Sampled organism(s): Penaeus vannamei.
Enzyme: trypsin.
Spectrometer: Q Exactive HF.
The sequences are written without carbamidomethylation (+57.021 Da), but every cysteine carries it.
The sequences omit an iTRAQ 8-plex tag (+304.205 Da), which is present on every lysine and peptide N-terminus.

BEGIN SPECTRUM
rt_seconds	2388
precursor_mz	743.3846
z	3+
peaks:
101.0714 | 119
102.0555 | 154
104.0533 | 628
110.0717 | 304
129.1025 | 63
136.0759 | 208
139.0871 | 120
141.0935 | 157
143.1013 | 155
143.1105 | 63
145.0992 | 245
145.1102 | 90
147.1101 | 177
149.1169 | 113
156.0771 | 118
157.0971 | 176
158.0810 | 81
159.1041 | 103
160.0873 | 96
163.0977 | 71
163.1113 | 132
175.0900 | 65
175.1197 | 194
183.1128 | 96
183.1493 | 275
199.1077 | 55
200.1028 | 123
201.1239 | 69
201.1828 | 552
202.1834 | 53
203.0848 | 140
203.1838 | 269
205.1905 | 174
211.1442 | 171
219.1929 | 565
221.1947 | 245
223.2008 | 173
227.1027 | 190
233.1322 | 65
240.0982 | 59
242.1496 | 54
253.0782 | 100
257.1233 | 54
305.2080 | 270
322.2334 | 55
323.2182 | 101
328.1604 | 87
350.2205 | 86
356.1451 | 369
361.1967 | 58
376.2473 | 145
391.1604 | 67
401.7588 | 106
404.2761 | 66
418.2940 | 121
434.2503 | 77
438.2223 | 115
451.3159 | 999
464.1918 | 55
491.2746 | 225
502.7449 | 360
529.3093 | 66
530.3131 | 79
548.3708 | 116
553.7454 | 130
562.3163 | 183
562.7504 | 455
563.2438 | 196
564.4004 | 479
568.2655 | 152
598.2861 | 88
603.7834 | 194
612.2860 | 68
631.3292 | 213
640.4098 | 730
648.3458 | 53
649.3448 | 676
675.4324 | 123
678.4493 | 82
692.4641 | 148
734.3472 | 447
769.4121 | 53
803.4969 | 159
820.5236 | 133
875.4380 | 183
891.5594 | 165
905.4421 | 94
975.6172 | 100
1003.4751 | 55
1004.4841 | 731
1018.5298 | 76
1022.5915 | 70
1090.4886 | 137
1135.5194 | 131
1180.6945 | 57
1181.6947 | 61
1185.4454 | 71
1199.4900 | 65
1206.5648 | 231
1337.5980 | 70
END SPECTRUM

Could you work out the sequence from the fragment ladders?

A neutral mass of 2227.132 Da follows from the precursor at m/z 743.3846 with charge 3+.

y series read C-terminus first; origin at water plus a proton (19.018):
y1 451.3159: +432.2981 = K(+304.21)
y2 564.4004: +113.0845 = L/I
y3 692.4641: +128.0637 = Q
y4 820.5236: +128.0595 = Q
y5 891.5594: +71.0358 = A
y6 1022.5915: +131.0321 = M
Delta mass, final y ion to intact peptide (MH+): 1205.55 = residues left unassigned

The b ladder begins at 1.007 (a proton) and is read from the N-terminus:
b1 376.2473: +375.2400 = A with the terminal +304.21
b2 491.2746: +115.0273 = D
b3 562.3163: +71.0417 = A
b4 649.3448: +87.0285 = S
b6 875.4380: +226.0932 = a mass that would fit E + P
b7 1004.4841: +129.0461 = E
b8 1135.5194: +131.0353 = M
b9 1206.5648: +71.0454 = A
b10 1337.5980: +131.0332 = M

Combined: ADAS<gap 226.0932>EMAMAQQLK. These steps give only the mass of each gap. Each L may be isoleucine.

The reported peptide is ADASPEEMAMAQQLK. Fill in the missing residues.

PE weighs 226.095, for the gap of 226.0932.
Peptide mass: 2227.144 Da (calculated).

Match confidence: 99%
Assigned peaks:
| m/z | ion |
|---|---|
| 451.3159 | y1 |
| 564.4004 | y2 |
| 692.4641 | y3 |
| 820.5236 | y4 |
| 891.5594 | y5 |
| 1022.5915 | y6 |
| 376.2473 | b1 |
| 491.2746 | b2 |
| 562.3163 | b3 |
| 649.3448 | b4 |
| 875.4380 | b6 |
| 1004.4841 | b7 |
| 1135.5194 | b8 |
| 1206.5648 | b9 |
| 1337.5980 | b10 |
| 675.4324 | y3-NH3 |
| 803.4969 | y4-NH3 |
| 631.3292 | b4-H2O |
| 328.1604 | internal AQQ |
| 356.1451 | internal PEE |
| 101.0714 | immonium Q |
| 102.0555 | immonium E |
| 104.0533 | immonium M |